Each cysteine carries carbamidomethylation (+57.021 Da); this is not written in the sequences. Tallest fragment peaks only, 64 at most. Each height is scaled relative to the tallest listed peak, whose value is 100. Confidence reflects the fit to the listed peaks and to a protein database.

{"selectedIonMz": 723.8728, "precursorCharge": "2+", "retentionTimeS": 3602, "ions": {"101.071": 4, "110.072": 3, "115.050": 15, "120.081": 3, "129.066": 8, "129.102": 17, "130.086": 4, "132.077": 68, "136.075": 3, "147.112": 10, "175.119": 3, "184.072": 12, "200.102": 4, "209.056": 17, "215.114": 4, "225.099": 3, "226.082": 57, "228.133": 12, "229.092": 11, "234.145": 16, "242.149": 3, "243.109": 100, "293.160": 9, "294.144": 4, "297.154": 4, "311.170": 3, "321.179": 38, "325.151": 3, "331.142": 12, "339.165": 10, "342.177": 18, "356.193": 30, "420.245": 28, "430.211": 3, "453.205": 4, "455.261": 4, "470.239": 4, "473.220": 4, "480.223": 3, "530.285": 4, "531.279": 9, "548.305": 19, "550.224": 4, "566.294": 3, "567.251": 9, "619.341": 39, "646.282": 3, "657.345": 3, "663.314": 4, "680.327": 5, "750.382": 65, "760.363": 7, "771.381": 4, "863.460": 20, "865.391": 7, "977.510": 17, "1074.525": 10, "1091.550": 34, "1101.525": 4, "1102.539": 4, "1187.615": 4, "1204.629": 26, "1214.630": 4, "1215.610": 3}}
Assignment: NQLNNIMAQVSSK (prob. 0.99)
PTMs: none
Molecular formula: C59H103N19O21S
Precursor error: +1.0 ppm
Matched intensity: 76%
Backbone bonds with an ion: 11 of 12
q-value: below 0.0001
Observed mass: 1445.731 Da
Marked peaks: 147.11 [y1], 234.15 [y2], 321.18 [y3], 420.25 [y4], 548.31 [y5], 619.34 [y6], 750.38 [y7], 863.46 [y8], 977.51 [y9], 1091.55 [y10], 1204.63 [y11], 243.11 [b2], 356.19 [b3], 470.24 [b4], 129.10 [y1-H2O], 130.09 [y1-NH3], 530.29 [y5-H2O], 531.28 [y5-NH3], 1074.53 [y10-NH3], 1187.62 [y11-NH3], 225.10 [b2-H2O], 226.08 [b2-NH3], 339.17 [b3-NH3], 453.21 [b4-NH3], 567.25 [b5-NH3], 680.33 [b6-NH3], 215.11 [a2], 200.10 [internal AQ], 228.13 [internal LN], 229.09 [internal NN], 242.15 [internal QL], 331.14 [internal MAQ], 342.18 [internal LNN], 430.21 [internal NIMA], 455.26 [internal LNNI], 473.22 [internal NNIM], 101.07 [Q immonium]

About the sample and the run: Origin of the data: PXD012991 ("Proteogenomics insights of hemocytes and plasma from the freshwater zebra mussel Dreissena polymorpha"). The sample was sourced from Dreissena polymorpha. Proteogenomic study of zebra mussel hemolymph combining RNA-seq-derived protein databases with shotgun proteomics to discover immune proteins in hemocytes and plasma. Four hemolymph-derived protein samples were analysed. enzyme=trypsin. Analysis was carried out on Q Exactive.